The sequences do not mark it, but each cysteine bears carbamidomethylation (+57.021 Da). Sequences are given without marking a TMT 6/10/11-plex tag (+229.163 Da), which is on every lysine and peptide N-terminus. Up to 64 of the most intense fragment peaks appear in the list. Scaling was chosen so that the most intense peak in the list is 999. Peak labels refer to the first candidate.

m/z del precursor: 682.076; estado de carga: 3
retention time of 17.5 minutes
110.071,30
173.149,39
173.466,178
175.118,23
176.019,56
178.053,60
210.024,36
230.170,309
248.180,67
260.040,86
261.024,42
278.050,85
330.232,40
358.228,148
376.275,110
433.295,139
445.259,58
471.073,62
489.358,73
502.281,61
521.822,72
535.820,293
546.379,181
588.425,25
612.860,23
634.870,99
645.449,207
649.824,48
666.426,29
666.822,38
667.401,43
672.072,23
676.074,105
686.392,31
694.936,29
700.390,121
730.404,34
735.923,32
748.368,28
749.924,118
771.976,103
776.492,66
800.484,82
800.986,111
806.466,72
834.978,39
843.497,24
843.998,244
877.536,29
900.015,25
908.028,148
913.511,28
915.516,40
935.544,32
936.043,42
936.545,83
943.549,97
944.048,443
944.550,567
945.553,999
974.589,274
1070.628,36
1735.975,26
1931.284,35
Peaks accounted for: y1 +K at 376.275, y2 +G at 433.295, y3 +L at 546.379, y4 +V at 645.449, y5 +M at 776.492, y6 +T at 877.536, y7 +P at 974.589, y8^2 +K at 666.426, y9^2 +G at 694.936, y11^2 +PG at 771.976, y12^2 +G at 800.484, y13^2 +S at 843.998, b1 +Q at 358.228, b2 +S at 445.259, b3 +G at 502.281, b7 at 1070.628, b7^2 at 535.820, b9^2 +PT at 634.870, b10^2 +M at 700.390, b11^2 +V at 749.924, b12^2 +L at 806.466, b13^2 +G at 834.978, a1 at 330.232, precursor-H2O^3 at 676.074, tag ion at 230.170, y12^2 M+1 at 800.986
Matches: {"QSGPGGKPTMVLGK": "99%"}
Formula: C82[13C]12H161N20[15N]3O24S
Theoretical neutral mass: 2043.2119 Da
Matched intensity: 45%
Bonds covered: 12 of 13
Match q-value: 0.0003
From protein: non-specific serine/threonine protein kinase (CTHT_0005670, G0RY73)
Protein positions: 401-414
Measured neutral mass: 2043.206 Da
Residues whose order the peaks leave open: P4-G5

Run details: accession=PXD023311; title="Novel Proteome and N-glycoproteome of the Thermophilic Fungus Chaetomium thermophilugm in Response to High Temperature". Species of origin: Thermochaetoides thermophila. Sample details: strain: CGMCC 3.17990; material: mycelium; medium: CCM medium; time: 3 days growth; temperature: 30, 50 and 55 °C mixed in one TMT set; fraction: 11. The protease used was trypsin. The peptide ions were fragmented by HCD; the mass spectrometer was Q Exactive Plus.